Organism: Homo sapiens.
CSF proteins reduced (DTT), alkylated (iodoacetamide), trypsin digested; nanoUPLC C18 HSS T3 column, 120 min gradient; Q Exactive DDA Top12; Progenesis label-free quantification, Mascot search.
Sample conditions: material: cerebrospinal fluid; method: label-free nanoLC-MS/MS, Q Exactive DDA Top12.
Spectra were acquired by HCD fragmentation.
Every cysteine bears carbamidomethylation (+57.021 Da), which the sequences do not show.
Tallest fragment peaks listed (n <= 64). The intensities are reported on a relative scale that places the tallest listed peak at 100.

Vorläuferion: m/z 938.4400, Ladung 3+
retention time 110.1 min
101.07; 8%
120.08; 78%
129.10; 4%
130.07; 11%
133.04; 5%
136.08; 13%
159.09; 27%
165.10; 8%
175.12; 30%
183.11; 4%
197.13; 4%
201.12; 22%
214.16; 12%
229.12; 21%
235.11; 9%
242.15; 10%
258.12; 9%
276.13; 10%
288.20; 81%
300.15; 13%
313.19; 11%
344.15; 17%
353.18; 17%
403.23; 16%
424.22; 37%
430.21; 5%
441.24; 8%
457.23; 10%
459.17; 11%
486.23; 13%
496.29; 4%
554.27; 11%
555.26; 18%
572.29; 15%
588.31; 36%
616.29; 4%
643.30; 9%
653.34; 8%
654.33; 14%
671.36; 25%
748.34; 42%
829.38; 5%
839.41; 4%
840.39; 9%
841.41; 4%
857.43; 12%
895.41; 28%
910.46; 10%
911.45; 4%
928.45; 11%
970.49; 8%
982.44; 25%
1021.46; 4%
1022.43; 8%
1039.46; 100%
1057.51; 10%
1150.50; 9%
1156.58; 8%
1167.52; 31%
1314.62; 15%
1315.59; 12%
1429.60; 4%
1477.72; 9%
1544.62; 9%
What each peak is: 175.12: y1; 288.20: y2; 403.23: y3; 588.31: y5; 748.34: y6; 895.41: y7; 982.44: y8; 1039.46: y9; 1167.52: y10; 1429.60: y12; 242.15: b2; 313.19: b3; 441.24: b5; 572.29: b6; 671.36: b7; 857.43: b8; 1156.58: b11; 1021.46: y9-H2O; 1022.43: y9-NH3; 1150.50: y10-NH3; 353.18: b4-NH3; 424.22: b5-NH3; 554.27: b6-H2O; 555.26: b6-NH3; 653.34: b7-H2O; 654.33: b7-NH3; 839.41: b8-H2O; 910.46: b9-H2O; 911.45: b9-NH3; 101.07: a1; 214.16: a2; 201.12: int LD-CO; 229.12: int LD; 235.11: int SF; 258.12: int WA; 276.13: int FQ; 300.15: int ALD; 344.15: int DLD; 457.23: int LDLD; 459.17: int DLDD; 486.23: int WALD; 120.08: F immonium; 133.04: C(cam) immonium; 159.09: W immonium
Match: QLAGAMVWALDLDDFQGSFCGQDLR 0.99
Modified residues: only the fixed ones
Elemental formula: C123H185N33O39S2
Calculated mass: 2812.2949 Da
Mass error: +1.2 ppm
Precursor neutral mass: 2812.298 Da
Order not shown by the fragments: Q1-L2, G4-A5, A9-D11, L12-D13, D14-F15, G21-Q22